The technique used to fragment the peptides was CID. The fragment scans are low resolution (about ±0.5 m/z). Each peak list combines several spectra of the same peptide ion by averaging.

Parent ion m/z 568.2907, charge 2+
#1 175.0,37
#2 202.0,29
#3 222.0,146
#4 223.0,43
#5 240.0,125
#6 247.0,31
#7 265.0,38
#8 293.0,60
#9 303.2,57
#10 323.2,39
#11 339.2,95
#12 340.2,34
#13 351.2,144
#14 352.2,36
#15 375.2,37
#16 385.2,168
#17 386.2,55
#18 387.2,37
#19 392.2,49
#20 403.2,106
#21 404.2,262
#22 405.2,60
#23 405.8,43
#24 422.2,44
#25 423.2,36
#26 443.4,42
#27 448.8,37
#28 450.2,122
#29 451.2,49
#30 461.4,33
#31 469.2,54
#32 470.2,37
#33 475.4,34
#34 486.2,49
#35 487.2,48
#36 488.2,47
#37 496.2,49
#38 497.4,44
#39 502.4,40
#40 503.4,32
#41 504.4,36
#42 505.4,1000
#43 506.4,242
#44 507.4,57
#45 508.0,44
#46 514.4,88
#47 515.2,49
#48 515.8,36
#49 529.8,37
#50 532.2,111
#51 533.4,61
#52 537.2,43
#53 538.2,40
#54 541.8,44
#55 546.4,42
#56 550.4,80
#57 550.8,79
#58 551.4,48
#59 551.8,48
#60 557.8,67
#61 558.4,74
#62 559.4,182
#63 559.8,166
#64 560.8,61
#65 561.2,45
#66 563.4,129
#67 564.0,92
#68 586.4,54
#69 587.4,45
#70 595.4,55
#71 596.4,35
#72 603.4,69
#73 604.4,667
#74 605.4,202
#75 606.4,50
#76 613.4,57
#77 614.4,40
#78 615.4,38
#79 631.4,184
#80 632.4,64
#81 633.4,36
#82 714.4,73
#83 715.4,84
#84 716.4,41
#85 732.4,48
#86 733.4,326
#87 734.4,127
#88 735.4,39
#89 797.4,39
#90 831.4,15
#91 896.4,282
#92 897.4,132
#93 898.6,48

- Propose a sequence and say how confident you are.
  Q(pyro)KYEVTTQR, very high, 99%

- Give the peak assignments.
  y2 303.2; y3 404.2; y4 505.4; y5 604.4; y6 733.4; y7 896.4; b2 240.0; b3 403.2; b4 532.2; b5 631.4; b6 732.4; b2-H2O 222.0; b3-H2O 385.2; b5-H2O 613.4; b6-H2O 714.4; a3 375.2; y6-H2O or b6-NH3 715.4; precursor-H2O++ 559.4; y3 M+1 405.2; y4 M+1 506.4; y5 M+1 605.4; b5 M+1 632.4; y6 M+1 734.4; y7 M+1 897.4